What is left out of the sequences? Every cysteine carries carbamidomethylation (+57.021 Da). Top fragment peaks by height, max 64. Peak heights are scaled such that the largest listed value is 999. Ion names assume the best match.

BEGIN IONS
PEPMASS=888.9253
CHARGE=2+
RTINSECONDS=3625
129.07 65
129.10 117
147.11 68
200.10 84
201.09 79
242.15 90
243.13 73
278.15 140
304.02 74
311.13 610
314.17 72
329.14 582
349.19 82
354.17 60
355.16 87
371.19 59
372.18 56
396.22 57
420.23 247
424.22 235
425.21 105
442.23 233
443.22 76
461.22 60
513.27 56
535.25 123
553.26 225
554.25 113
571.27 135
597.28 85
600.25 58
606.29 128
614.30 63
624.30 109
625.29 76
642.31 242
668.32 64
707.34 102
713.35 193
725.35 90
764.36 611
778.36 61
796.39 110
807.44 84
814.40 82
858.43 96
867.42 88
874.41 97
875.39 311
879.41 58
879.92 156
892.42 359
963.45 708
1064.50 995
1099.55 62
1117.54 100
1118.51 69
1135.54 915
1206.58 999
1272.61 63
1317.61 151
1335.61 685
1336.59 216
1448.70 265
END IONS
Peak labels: y_1 +K at 147.11, y_2 +M at 278.15, y_3 +A at 349.19, y_4 +A at 420.23, y_5 +D at 535.25, y_6 +A at 606.29, y_7 +T at 707.34, y_8 +G at 764.36, y_9 +Q at 892.42, y_10 +A at 963.45, y_11 +T at 1064.50, y_12 +A at 1135.54, y_13 +A at 1206.58, y_14 +E at 1335.61, y_15 +L at 1448.70, b_2 +EA at 201.09, b_3 +Q at 329.14, b_4 +L at 442.23, b_5 +E at 571.27, b_6 +A at 642.31, b_7 +A at 713.35, b_8 +T at 814.40, y_1-H2O at 129.10, y_9-H2O at 874.41, y_9-NH3 at 875.39, y_12-H2O at 1117.54, y_12-NH3 at 1118.51, y_14-H2O at 1317.61, b_3-H2O at 311.13, b_4-H2O at 424.22, b_4-NH3 at 425.21, b_5-H2O at 553.26, b_5-NH3 at 554.25, b_6-H2O at 624.30, b_8-H2O at 796.39, b_9-H2O at 867.42, p-H2O^2 at 879.92, internal-AQ at 200.10, internal-QL at 242.15, internal-LE at 243.13, internal-LEA at 314.17, internal-QLE at 371.19
Call: EAQLEAATAQGTADAAMK, probability 0.99
Calculated monoisotopic mass: 1775.8360 Da
Matched intensity: 87%
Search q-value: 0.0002
Order taken from the database: E1-A2

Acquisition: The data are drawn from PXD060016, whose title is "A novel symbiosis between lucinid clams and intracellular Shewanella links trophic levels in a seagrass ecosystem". Sample details: organism: Loripes orbiculatus with symbionts (Candidatus Thiodiazotropha taylori, Shewanella sp.); material: gill tissue; setting: intertidal seagrass sediment. Digestion of the proteins employed trypsin. Acquisition: HCD on Q Exactive HF.